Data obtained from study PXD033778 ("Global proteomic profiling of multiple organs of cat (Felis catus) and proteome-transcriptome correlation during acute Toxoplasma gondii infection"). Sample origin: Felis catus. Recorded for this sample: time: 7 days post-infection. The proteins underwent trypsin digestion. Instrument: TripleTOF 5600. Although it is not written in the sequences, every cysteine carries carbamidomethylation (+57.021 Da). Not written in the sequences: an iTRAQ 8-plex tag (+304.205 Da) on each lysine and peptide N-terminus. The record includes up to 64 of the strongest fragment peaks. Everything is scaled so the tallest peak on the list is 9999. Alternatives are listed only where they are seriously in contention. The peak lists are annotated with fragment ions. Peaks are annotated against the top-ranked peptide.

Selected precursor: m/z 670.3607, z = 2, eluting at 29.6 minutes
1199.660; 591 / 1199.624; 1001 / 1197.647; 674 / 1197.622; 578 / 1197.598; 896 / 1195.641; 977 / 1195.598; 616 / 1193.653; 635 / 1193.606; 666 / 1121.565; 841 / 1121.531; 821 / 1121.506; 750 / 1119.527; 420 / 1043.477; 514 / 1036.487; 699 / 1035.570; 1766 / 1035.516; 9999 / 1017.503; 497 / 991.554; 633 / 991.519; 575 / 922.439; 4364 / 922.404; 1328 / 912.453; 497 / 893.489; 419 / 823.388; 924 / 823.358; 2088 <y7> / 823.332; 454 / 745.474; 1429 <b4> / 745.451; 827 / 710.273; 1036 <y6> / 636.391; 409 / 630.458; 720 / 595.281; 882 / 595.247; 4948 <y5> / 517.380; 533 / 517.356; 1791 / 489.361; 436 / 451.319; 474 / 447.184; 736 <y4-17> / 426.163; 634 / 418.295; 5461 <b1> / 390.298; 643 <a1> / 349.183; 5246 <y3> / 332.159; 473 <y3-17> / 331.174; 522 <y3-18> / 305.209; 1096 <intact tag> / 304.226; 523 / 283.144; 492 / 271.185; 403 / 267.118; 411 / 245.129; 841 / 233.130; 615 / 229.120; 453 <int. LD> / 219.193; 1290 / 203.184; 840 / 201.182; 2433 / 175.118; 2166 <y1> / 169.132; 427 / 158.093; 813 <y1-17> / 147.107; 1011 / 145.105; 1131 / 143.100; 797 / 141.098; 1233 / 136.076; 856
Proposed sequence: LVLDMDSSR - 0.99
Chemical formula: C49[13C]7H98N15[15N]O19S
Theoretical neutral mass: 1338.7120 Da
Mass error: -3.8 ppm
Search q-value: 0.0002
From protein: Rho GTPase activating protein 44 (ARHGAP44, A0ABI7ZZM8)
Neutral mass: 1338.707 Da